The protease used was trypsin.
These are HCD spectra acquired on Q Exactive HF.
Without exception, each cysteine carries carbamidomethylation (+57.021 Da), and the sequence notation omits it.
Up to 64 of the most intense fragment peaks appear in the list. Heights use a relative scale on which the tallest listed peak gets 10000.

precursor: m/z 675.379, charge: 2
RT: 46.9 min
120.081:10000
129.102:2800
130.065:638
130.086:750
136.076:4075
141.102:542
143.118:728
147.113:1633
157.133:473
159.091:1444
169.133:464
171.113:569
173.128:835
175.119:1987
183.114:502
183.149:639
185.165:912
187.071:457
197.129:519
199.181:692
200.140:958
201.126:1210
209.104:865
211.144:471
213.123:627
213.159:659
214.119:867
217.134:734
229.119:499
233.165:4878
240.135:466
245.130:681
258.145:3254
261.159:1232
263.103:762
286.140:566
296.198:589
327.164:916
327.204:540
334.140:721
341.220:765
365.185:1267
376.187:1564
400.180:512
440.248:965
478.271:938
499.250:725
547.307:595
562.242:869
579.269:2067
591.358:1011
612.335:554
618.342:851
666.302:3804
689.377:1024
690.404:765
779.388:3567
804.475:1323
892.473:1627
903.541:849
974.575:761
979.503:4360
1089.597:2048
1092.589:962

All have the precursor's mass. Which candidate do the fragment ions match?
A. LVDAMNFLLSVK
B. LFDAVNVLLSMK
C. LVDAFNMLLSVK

B - LFDAVNVLLSMK. Tally of matched b and y ions: 2 for A, 10 for B and 3 for C.

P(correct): 0.99
Fragment ions: y1 (147.113); y3 (365.185); y4 (478.271); y5 (591.358); y7 (804.475); y8 (903.541); y9 (974.575); y10 (1089.597); b2 (261.159); b3 (376.187); y1-18 (129.102); y1-17 (130.086); a2 (233.165); internal DAV (286.140); internal NVL (327.204); internal FDA (334.140); internal DAVN (400.180); imm F (120.081)